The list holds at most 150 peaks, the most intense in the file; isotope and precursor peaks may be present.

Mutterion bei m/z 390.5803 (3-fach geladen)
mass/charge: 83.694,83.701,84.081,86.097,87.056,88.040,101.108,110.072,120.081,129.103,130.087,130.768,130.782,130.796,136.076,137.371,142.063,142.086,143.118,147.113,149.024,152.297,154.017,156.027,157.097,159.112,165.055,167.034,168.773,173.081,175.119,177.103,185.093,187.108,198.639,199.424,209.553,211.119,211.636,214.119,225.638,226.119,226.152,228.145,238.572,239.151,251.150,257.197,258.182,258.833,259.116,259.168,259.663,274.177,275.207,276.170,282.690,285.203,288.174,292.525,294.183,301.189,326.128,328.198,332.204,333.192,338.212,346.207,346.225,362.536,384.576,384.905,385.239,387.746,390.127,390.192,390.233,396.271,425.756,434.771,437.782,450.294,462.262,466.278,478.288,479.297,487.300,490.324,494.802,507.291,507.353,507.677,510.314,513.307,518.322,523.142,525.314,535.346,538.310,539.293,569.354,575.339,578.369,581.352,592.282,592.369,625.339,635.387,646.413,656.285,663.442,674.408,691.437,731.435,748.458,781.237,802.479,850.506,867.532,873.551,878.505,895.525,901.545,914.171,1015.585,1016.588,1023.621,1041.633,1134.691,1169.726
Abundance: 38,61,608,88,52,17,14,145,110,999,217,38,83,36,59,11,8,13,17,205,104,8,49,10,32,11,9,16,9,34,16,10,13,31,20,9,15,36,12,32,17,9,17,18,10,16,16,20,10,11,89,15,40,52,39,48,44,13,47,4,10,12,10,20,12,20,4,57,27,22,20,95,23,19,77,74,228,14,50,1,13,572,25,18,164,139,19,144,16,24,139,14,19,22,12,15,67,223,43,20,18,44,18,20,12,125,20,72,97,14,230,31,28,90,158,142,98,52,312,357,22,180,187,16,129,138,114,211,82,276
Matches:
1. KRIHGVGFKK [0.99]
Molecular formula: C54H92N18O11
Monoisotopic mass: 1168.7193 Da
Intensity explained: 53%
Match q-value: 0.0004
Neutral mass: 1168.719 Da
Order not fixed by the main ion series: I3-H4
Peak identities:
| m/z | ion |
|---|---|
| 84.081 | K-NH3 immonium |
| 86.097 | L/I immonium |
| 101.108 | a1 |
| 110.072 | H immonium |
| 120.081 | F immonium |
| 129.103 | y1-H2O |
| 130.087 | y1-NH3 |
| 147.113 | y1 |
| 214.119 | internal-GVG |
| 257.197 | y2-H2O |
| 258.182 | y2-NH3 |
| 259.663 | b4-NH3^2+ |
| 275.207 | y2 |
| 285.203 | b2 |
| 288.174 | b5-NH3^2+ |
| 333.192 | internal-GFK |
| 346.225 | b6^2+ |
| 384.576 | precursor-H2O^3+ |
| 384.905 | precursor-NH3^3+ |
| 385.239 | precursor-NH3^3+ M+1 |
| 507.353 | a4 |
| 518.322 | b4-NH3 |
| 535.346 | b4 |
| 575.339 | b5-NH3 |
| 578.369 | y5 |
| 592.369 | b5 |
| 635.387 | y6 |
| 663.442 | a6 |
| 674.408 | b6-NH3 |
| 691.437 | b6 |
| 731.435 | b7-NH3 |
| 748.458 | b7 |
| 867.532 | a8 |
| 878.505 | b8-NH3 |
| 895.525 | b8 |
| 1023.621 | b9 |
| 1041.633 | y9 |
| 1169.726 | precursor |

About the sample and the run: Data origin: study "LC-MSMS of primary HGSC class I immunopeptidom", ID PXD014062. The sample was prepared from Homo sapiens. The experiment did not involve protease digestion of the sample. MS used: Q Exactive HF.